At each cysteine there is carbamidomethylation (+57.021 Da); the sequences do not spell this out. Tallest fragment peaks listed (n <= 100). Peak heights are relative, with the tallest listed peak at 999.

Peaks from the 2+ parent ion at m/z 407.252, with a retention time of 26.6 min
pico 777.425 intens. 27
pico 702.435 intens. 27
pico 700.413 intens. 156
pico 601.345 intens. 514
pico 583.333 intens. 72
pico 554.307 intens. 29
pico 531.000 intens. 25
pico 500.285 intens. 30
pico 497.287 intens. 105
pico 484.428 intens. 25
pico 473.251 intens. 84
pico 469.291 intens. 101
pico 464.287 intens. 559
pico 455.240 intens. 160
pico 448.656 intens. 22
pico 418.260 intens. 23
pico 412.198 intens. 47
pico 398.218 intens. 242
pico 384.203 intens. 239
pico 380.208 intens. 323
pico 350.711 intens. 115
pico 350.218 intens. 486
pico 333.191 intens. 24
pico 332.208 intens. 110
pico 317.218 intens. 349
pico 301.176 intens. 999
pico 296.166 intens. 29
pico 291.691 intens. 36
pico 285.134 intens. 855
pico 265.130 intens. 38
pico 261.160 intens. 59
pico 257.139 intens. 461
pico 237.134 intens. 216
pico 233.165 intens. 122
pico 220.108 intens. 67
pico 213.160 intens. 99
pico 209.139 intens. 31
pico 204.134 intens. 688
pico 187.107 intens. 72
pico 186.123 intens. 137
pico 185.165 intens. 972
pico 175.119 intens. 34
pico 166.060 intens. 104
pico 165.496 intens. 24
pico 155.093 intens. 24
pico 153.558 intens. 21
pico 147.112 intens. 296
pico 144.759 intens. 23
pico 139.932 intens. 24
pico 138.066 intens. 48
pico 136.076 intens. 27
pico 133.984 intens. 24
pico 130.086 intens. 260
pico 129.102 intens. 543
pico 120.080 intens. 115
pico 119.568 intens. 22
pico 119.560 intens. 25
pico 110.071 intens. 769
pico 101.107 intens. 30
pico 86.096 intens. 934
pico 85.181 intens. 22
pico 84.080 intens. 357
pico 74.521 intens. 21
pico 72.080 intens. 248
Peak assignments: 72.080 V immonium; 84.080 K-NH3 immonium; 86.096 L/I immonium; 101.107 K immonium; 110.071 H immonium; 120.080 F immonium; 129.102 y1-H2O; 130.086 y1-NH3; 147.112 y1; 185.165 a2; 186.123 y2-H2O; 187.107 y2-NH3; 204.134 y2; 209.139 internal VH-CO; 213.160 b2; 233.165 internal FI-CO; 237.134 internal VH; 257.139 internal HF-CO; 261.160 internal FI; 285.134 internal HF; 301.176 y5²⁺; 317.218 y3; 332.208 b3-H2O; 350.218 b3; 350.711 y6²⁺; 384.203 internal VHF; 398.218 internal HFI; 455.240 internal HFIG; 464.287 y4; 469.291 a4; 497.287 b4; 601.345 y5; 700.413 y6
Assignment: LVHFIGK
Match confidence: 99%
Alternative assignments: n/a
Mods: none
Elemental formula: C40H64N10O8
Calculated mass: 812.4909 Da
Explained intensity: 89%
Protein match: Methionine--tRNA ligase (metG, A0A2M8TIC0)
Taxon: Prevotella intermedia
Observed mass: 812.489 Da

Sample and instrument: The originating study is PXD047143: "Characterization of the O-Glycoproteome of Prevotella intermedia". The sample under study is from Prevotella intermedia ATCC 25611 = DSM 20706. The sample: strain: ATCC 25611. The sample was digested using trypsin. The data come from Orbitrap Fusion Lumos.